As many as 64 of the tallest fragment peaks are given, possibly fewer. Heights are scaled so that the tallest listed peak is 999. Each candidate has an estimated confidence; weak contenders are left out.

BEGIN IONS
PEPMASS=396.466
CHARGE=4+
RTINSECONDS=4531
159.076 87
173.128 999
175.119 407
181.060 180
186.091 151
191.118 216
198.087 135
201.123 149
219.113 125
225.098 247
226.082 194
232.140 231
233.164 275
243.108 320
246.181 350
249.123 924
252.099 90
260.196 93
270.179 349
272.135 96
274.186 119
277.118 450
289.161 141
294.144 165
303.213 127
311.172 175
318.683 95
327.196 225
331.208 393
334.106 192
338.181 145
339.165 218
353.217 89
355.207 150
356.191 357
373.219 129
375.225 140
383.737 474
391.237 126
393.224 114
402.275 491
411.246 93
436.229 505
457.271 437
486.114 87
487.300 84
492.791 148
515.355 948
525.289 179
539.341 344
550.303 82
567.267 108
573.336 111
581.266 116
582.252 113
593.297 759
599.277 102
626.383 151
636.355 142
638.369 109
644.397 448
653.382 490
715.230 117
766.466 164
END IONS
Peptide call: QNLQDAFLNHVRK, 99%
Modified residues: none | Chemical formula: C69H111N23O20 | Calculated monoisotopic mass: 1581.8376 Da | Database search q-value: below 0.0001 | Source protein: RNA-binding protein Hfq (hfq, Q5LRP4) | Protein positions: 6-18 | Taxon: Ruegeria pomeroyi | Precursor neutral mass: 1581.835 Da | Residues the ladder does not order: Q1-N2, H10-V11, R12-K13
Peak identities: {"225.098": "b2-H2O", "226.082": "b2-NH3", "243.108": "b2", "303.213": "y2", "318.683": "y5-NH3++", "327.196": "y5++", "338.181": "b3-H2O", "339.165": "b3-NH3", "356.191": "b3", "375.225": "y6-NH3++", "383.737": "y6++", "457.271": "y7++", "492.791": "y8++", "539.341": "y4", "550.303": "y9++", "581.266": "b5-H2O", "582.252": "b5-NH3", "599.277": "b5", "636.355": "y5-NH3", "653.382": "y5", "766.466": "y6"}

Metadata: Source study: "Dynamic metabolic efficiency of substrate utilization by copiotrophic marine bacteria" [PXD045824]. Species in the dataset: Alteromonas macleodii and Ruegeria pomeroyi DSS-3. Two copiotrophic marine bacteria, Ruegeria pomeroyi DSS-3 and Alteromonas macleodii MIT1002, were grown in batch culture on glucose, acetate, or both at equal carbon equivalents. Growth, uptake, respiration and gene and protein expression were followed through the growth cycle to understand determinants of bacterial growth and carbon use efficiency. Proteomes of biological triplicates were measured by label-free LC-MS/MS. The sample: strain: DSS-3; material: cells; medium: acetate. Digested with trypsin. MS instrument: Orbitrap Fusion.